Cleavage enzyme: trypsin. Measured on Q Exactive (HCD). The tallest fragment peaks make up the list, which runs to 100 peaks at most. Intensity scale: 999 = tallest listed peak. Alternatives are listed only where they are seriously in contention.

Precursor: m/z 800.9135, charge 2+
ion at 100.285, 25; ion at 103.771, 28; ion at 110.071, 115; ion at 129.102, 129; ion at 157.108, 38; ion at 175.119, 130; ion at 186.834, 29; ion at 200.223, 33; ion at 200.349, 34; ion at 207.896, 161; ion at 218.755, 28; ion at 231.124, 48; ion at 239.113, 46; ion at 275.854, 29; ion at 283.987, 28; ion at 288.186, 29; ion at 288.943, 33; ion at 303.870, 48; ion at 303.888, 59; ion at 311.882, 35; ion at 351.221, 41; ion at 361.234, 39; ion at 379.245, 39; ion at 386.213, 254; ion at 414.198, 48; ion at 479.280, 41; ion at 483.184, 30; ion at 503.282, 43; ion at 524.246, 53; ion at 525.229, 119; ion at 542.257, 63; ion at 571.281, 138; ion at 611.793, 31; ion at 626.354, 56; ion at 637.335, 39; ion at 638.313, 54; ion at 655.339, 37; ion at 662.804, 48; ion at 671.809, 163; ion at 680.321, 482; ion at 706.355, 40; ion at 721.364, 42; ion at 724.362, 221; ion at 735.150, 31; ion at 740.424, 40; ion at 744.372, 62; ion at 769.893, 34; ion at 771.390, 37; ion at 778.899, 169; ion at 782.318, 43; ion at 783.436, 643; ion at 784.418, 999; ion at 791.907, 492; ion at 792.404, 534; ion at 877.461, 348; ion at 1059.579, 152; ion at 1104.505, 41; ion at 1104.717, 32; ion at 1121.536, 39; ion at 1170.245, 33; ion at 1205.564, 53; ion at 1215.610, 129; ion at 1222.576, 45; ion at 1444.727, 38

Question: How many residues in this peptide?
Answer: Length: 14 residues.

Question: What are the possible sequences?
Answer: LKHTEN[Deamidated]TFSRPGGR
Certainty: near certain

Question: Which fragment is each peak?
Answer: 110.071 imm H, 157.108 y1-H2O+, 175.119 y1+, 239.113 internal-HT, 361.234 b3-H2O+, 379.245 b3+, 386.213 y4+, 483.184 internal-HTEN[Deamidated], 611.793 y11++, 671.809 y12-NH3++, 680.321 y12++, 706.355 b6-H2O+, 724.362 b6+, 744.372 y13++, 791.907 prec-H2O++, 792.404 prec-NH3++, 877.461 y8+, 1104.505 y10-NH3+, 1121.536 y10+, 1205.564 y11-NH3+, 1215.610 b10+, 1222.576 y11+

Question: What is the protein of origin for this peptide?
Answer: Caldesmon (CALD1, Q05682), residues 503 to 516.

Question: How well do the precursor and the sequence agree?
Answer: Theory gives m/z 800.9132; the error is then +0.4 ppm.

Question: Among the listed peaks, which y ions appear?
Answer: y1, y4, y8, y10, y11, y12 and y13.